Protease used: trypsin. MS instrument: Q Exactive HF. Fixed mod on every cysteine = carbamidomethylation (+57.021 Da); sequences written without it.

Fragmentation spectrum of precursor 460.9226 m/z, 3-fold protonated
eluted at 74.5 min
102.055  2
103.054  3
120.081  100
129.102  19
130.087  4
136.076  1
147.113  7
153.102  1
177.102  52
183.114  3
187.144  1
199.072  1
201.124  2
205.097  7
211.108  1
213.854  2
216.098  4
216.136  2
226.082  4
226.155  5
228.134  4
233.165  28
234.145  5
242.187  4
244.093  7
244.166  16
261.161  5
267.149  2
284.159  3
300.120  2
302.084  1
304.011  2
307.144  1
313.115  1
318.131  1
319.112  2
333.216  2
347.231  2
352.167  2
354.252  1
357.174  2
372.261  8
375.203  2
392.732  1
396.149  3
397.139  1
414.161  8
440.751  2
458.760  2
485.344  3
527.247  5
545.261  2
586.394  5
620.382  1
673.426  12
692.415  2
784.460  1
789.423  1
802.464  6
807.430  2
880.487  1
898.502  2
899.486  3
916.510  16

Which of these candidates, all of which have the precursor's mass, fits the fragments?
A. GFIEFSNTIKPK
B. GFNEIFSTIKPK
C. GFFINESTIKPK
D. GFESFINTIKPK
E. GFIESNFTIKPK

C
Matched b and y fragment ions: 6 for A, 7 for B, 11 for C, 6 for D and 6 for E.

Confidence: high, 99%
Peak labels: [(147.113, "y1"), (244.166, "y2"), (372.261, "y3"), (485.344, "y4"), (586.394, "y5"), (673.426, "y6"), (802.464, "y7"), (916.510, "y8"), (458.760, "y8++"), (205.097, "b2"), (352.167, "b3"), (129.102, "y1-H2O"), (130.087, "y1-NH3"), (226.155, "y2-H2O"), (354.252, "y3-H2O"), (784.460, "y7-H2O"), (392.732, "y7-H2O++"), (898.502, "y8-H2O"), (899.486, "y8-NH3"), (177.102, "a2"), (216.098, "int NE-CO"), (226.082, "int NE-H2O"), (228.134, "int IN"), (233.165, "int FI-CO"), (242.187, "int IK"), (244.093, "int NE"), (261.161, "int FI"), (300.120, "int EST-H2O"), (318.131, "int EST"), (375.203, "int FIN"), (102.055, "imm E"), (120.081, "imm F")]